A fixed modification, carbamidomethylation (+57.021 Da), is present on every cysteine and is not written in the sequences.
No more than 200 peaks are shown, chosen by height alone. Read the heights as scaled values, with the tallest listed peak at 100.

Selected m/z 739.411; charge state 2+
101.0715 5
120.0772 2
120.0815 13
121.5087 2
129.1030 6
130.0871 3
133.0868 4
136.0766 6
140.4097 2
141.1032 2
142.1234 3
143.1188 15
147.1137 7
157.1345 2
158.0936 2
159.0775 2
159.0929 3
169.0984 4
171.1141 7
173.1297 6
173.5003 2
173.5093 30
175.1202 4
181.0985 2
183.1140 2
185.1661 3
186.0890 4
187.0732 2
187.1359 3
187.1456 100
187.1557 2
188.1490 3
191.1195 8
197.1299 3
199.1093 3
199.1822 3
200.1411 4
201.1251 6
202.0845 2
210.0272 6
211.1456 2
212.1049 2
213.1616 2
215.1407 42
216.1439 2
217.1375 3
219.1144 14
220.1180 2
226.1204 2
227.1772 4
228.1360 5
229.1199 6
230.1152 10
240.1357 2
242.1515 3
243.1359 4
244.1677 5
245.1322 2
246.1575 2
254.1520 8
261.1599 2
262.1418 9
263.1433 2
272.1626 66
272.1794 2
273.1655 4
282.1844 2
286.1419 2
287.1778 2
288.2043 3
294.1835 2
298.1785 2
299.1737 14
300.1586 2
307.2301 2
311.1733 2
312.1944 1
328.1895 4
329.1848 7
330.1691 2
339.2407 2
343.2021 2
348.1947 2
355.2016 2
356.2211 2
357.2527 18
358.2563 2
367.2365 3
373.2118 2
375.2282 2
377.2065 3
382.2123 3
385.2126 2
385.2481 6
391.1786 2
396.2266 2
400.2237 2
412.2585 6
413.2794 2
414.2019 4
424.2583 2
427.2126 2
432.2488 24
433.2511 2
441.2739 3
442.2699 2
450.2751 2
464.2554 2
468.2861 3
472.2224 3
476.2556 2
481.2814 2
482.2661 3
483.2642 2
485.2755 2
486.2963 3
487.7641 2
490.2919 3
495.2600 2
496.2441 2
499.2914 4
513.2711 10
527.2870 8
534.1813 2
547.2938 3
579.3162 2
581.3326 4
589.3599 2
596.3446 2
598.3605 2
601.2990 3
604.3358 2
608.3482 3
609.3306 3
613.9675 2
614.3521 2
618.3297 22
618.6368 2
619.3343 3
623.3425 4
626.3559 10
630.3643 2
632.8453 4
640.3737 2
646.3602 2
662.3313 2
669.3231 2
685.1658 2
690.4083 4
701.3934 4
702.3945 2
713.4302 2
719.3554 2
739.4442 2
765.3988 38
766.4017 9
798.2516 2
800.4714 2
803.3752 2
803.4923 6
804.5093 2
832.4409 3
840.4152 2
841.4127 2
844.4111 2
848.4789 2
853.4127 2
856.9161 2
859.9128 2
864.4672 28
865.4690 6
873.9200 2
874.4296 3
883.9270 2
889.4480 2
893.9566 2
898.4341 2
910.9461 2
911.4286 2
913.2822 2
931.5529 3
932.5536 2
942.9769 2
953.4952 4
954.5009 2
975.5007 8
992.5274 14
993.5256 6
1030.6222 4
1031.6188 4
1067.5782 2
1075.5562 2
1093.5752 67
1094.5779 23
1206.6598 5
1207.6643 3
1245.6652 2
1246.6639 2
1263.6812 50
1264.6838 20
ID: TLGITQVFWGLDK
Confidence in the match: 99%
Modified residues: none; Elemental formula: C70H108N16O19; Calculated monoisotopic mass: 1476.7977 Da; Share of listed intensity explained: 65%; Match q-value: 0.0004; Precursor neutral mass: 1476.807 Da; Peptide ends: one end was not made by the enzyme; Order taken from the database: T1-L2
Ions assigned: a2 at 187.1456 | y9 at 1093.5752 | b3 at 272.1626 | y11 at 1263.6812 | b2 at 215.1407 | y6 at 765.3988 | y7 at 864.4672 | y4 at 432.2488 | y9 M+1 at 1094.5779 | y5 at 618.3297 | y11 M+1 at 1264.6838 | a4 at 357.2527 | internal LG-28 at 143.1188 | y8 at 992.5274 | imm. F at 120.0815 | internal TQ at 230.1152 | y2 at 262.1418 | y6 M+1 at 766.4017 | y8-17 at 975.5007 | b3-18 at 254.1520 | internal LG at 171.1141 | y1 at 147.1137 | internal TQV at 329.1848 | y1-18 at 129.1030 | b4 at 385.2481 | y8 M+1 at 993.5256 | y7 M+1 at 865.4690 | internal LD at 229.1199 | internal LD-28 at 201.1251 | imm. Q at 101.0715 | y10 at 1206.6598 | a3 at 244.1677 | internal QV at 228.1360 | y11-18^2 at 623.3425 | b3 M+1 at 273.1655 | internal QV-28 at 200.1411 | y9^2 at 547.2938 | y5-17 at 601.2990 | a2 M+1 at 188.1490 | y5 M+1 at 619.3343 | b5 at 486.2963 | y1-17 at 130.0871 | b5-18 at 468.2861 | y10 M+1 at 1207.6643 | b4-18 at 367.2365 | imm. W at 159.0929 | b2-18 at 197.1299 | internal WGLD at 472.2224 | y3 at 375.2282 | y8-18^2 at 487.7641 | y9-18 at 1075.5562 | b2 M+1 at 216.1439 | internal FWG at 391.1786 | y11-18 at 1245.6652 | b6-18 at 596.3446 | internal TQ-18 at 212.1049 | y4 M+1 at 433.2511 | b7 at 713.4302 | internal GITQ at 400.2237 | y2 M+1 at 263.1433 | y11-18 M+1 at 1246.6639 | internal TQVF at 476.2556 | a4 M+1 at 358.2563 | internal ITQV at 442.2699 | b6 at 614.3521 | internal GLD at 286.1419 | internal ITQ at 343.2021 | internal TQV-18 at 311.1733

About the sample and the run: Species sampled: Saccharomyces cerevisiae. Sample conditions: method: nano C18 LC, Orbitrap Fusion DDA, label-free. Enzyme: trypsin. Fragmentation mode: HCD.